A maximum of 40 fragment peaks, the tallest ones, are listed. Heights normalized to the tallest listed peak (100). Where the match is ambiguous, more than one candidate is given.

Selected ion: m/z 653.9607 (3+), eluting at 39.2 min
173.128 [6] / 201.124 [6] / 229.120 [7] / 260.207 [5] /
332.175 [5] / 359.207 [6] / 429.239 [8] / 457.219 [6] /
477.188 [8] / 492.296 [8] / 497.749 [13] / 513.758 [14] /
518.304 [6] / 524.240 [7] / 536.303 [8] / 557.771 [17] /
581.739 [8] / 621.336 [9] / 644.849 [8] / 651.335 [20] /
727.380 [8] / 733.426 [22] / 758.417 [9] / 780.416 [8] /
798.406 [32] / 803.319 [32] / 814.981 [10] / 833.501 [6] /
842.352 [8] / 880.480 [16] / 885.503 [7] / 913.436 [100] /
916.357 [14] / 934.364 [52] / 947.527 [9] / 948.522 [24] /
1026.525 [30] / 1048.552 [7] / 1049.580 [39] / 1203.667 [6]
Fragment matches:
m/z 201.124: int LD-28
m/z 229.120: int LD
m/z 457.219: y7(2+)
m/z 513.758: y8(2+)
m/z 518.304: y4-18
m/z 536.303: y4
m/z 581.739: b11(2+)
m/z 651.335: y5
m/z 798.406: y6
m/z 803.319: b8
m/z 913.436: y7
m/z 916.357: b9-18
m/z 934.364: b9
m/z 1026.525: y8
Putative peptide: DGDKNTDGMLDFDEFLK
Match probability: 0.90
PTMs: none | Calculated mass: 1958.8568 Da | Precursor error: +1.8 ppm | Matched intensity: 54% | Bonds covered: 6 of 16 | Protein match: Troponin C, skeletal muscle (tnnc2.2, A0A8C4NRD4) | Location: 138-154 | Protein's organism: Dicentrarchus labrax | Observed mass: 1958.860 Da | Residues whose order the peaks leave open: D1-G8, E14-K17

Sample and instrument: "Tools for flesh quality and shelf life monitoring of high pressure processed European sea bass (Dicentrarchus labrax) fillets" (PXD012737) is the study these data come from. Derived from Dicentrarchus labrax. Conditions of this sample: run type: pooled QC. The digestion used trypsin. The mass spectrometer was TripleTOF 5600.